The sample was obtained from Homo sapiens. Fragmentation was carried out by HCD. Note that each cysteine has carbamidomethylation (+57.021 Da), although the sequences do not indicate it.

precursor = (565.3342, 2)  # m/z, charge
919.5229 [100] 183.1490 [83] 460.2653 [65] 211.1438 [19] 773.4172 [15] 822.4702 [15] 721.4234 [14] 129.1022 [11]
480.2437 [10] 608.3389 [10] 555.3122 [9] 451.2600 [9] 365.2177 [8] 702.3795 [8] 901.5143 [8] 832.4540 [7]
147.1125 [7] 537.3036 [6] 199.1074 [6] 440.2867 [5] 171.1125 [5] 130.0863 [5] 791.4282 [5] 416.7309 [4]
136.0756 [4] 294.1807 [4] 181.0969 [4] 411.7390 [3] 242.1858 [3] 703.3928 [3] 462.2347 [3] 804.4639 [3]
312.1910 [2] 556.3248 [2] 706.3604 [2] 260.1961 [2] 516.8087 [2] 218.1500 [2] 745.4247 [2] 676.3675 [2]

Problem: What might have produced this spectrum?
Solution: PIPTLKDFAK
ID confidence: 0.99

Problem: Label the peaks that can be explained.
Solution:
129.10	y1-18
130.09	y1-17
147.11	y1
171.11	internal PT-28
181.10	internal PT-18
183.15	a2
199.11	internal PT
211.14	b2
218.15	y2
242.19	internal LK
294.18	internal IPT-18
312.19	internal IPT
365.22	y3
411.74	y7^2+
440.29	internal PTLK
451.26	y8-18^2+
460.27	y8^2+
462.23	y4-18
480.24	y4
516.81	y9^2+
555.31	internal PTLKD
556.32	precursor-18^2+
608.34	y5
702.38	internal PTLKDF
721.42	y6
804.46	y7-18
822.47	y7
901.51	y8-18
919.52	y8

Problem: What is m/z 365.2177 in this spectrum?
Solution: m/z 365.2177 is due to y3, that is, the last 3 residues (FAK), charge 1+.

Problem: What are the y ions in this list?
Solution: y1, y2, y3, y4, y5, y6, y7, y8 and y9.